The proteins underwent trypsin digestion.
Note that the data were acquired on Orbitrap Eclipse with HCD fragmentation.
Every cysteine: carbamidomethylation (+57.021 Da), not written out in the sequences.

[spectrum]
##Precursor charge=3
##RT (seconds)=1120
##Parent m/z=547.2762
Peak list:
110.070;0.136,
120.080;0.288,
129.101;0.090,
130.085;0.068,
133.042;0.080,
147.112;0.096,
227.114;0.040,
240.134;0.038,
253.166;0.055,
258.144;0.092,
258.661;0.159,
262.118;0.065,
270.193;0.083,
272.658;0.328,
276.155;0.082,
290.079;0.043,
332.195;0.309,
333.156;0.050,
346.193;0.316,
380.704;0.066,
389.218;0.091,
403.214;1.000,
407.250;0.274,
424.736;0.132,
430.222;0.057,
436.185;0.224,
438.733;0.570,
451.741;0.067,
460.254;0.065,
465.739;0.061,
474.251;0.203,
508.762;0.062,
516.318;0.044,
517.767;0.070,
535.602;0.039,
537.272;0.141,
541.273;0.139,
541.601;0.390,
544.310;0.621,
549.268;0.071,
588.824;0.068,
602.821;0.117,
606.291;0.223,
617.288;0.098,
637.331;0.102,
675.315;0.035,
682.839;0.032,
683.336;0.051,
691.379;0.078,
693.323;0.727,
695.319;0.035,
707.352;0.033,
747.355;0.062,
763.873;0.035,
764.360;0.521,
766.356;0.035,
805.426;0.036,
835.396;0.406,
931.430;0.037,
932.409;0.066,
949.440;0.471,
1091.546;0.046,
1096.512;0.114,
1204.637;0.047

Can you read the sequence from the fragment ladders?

Neutral precursor mass: 1638.807 Da, from m/z 547.2762 at charge 3+.

Stepping through the y ions from the C-terminus, beginning from water plus a proton (19.018):
y1 147.112: +128.094 = K
y2 276.155: +129.043 = E
y3 436.185: +160.030 = C(+57.02)
y4 549.268: +113.083 = L/I
y5 606.291: +57.023 = G
y6 693.323: +87.032 = S
y7 764.360: +71.037 = A
y8 835.396: +71.036 = A
y9 949.440: +114.044 = N
y10 1096.512: +147.072 = F
Step from the last y ion to MH+: 543.30 = an open gap

With a proton (1.007) as the starting point, the b ladder from the N-terminus reads:
b2 270.193: +269.186 = possibly L/I + R (order not shown)
b3 407.250: +137.057 = H
b4 544.310: +137.060 = H
b5 691.379: +147.069 = F
b6 805.426: +114.047 = N
b? 1091.546: +286.120 = an open gap
b? 1204.637: +113.091 = L/I
Subtract the last b ion from the whole peptide (MH+, less water): 417.17 = an open gap

Result: <gap 269.186>HHFNAASGLCEK, incomplete where a mass is shown. Each L may be isoleucine.

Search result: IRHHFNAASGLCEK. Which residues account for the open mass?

- IR: calculated 269.185, observed 269.186
Calculated mass 1638.805 Da; observed 1638.807 Da.

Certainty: 0.99
Peak assignments: 147.112 = y1; 276.155 = y2; 436.185 = y3; 549.268 = y4; 606.291 = y5; 693.323 = y6; 764.360 = y7; 835.396 = y8; 949.440 = y9; 1096.512 = y10; 617.288 = y11^2; 763.873 = y13^2; 270.193 = b2; 407.250 = b3; 544.310 = b4; 272.658 = b4^2; 691.379 = b5; 346.193 = b5^2; 805.426 = b6; 403.214 = b6^2; 438.733 = b7^2; 474.251 = b8^2; 517.767 = b9^2; 1091.546 = b10; 1204.637 = b11; 602.821 = b11^2; 682.839 = b12^2; 747.355 = b13^2; 129.101 = y1-18; 130.085 = y1-17; 258.144 = y2-18; 675.315 = y6-18; 931.430 = y9-18; 932.409 = y9-17; 253.166 = b2-17; 430.222 = b7-17^2; 465.739 = b8-17^2; 508.762 = b9-18^2; 537.272 = b10-18^2; 516.318 = a4; 541.273 = parent-18^3; 541.601 = parent-17^3; 262.118 = int FN; 290.079 = int CE; 333.156 = int FNA; 110.070 = immonium H; 120.080 = immonium F; 133.042 = immonium C(cam); 683.336 = b12^2 13C